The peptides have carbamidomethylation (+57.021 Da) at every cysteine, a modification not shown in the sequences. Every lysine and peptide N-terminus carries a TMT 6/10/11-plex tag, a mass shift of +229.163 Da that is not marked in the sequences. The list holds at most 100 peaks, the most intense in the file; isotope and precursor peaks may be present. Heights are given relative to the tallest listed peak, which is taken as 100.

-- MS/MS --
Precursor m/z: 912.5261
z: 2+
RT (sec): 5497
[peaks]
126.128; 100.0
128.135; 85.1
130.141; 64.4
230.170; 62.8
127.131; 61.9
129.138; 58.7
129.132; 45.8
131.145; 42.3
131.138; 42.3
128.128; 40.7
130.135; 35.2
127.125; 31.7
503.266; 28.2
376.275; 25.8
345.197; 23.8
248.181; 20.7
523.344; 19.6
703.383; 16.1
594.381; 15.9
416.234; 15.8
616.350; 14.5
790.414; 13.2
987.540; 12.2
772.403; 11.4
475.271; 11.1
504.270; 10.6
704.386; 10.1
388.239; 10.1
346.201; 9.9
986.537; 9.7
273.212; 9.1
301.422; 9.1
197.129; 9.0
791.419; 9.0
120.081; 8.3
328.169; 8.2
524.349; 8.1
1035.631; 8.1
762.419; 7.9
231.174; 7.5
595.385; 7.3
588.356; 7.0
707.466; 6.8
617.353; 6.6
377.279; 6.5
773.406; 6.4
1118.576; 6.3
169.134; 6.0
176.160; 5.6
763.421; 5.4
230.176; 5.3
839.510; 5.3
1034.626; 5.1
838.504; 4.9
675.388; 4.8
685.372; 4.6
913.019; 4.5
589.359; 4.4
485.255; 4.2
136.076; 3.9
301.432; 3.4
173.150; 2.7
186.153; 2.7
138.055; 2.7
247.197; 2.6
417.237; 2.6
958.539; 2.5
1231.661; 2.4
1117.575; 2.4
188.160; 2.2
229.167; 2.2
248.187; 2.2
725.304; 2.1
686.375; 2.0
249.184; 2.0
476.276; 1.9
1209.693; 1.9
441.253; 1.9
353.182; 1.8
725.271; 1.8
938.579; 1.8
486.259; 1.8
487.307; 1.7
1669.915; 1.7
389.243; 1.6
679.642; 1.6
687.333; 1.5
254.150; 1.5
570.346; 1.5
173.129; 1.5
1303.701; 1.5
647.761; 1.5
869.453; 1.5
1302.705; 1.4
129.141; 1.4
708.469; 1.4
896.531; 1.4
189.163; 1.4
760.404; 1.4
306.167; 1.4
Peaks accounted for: y1 376.28 | y2 523.34 | y3 594.38 | y4 707.47 | y5 838.50 | y7 1034.63 | b1 345.20 | b2 416.23 | b3 503.27 | b4 616.35 | b5 703.38 | b6 790.41 | b8 986.54 | b9 1117.58 | b3-H2O 485.26 | b5-H2O 685.37 | b6-H2O 772.40 | b7-H2O 869.45 | a2 388.24 | a3 475.27 | a4 588.36 | a5 675.39 | a6 762.42 | a8 958.54 | int(PV-CO) 169.13 | int(PV) 197.13 | int(PVM) 328.17 | int(PVML) 441.25 | Imm-F 120.08 | whole tag 230.17 | reporter 126.13 | reporter 127.13 | reporter 127.13 | reporter 128.13 | reporter 128.14 | reporter 129.13 | reporter 129.14 | reporter 129.14 | reporter 130.14 | reporter 130.14 | reporter 131.14 | reporter 131.15 | whole tag isotope 231.17 | b1 isotope 346.20 | y1 isotope 377.28 | a2 isotope 389.24 | b2 isotope 417.24 | a3 isotope 476.28 | b3-H2O isotope 486.26 | b3 isotope 504.27 | y2 isotope 524.35 | a4 isotope 589.36 | y3 isotope 595.39 | b4 isotope 617.35 | b5-H2O isotope 686.38 | b5 isotope 704.39 | y4 isotope 708.47 | a6 isotope 763.42 | b6-H2O isotope 773.41 | b6 isotope 791.42 | y5 isotope 839.51
Best match: DASLSSPVMLAFK, probability 0.99
Mods: only the fixed ones | Calculated monoisotopic mass: 1823.0269 Da | Precursor mass error: +5.9 ppm | Matched intensity: 89% | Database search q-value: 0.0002 | Species: Mus musculus | Neutral mass: 1823.038 Da | Order taken from the database: P7-V8

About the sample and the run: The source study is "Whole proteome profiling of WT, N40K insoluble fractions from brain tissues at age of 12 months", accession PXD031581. Species sampled: Mus musculus. Sample details: run type: fraction series; material: hippocampus; time: 12 months of age; extract: RIPA-insoluble fraction (8 M urea, 2% SDS); tmt mix: wild type and N40K transgenic; fraction: 25. enzyme=trypsin. Spectra were acquired by HCD fragmentation; the instrument was Q Exactive HF.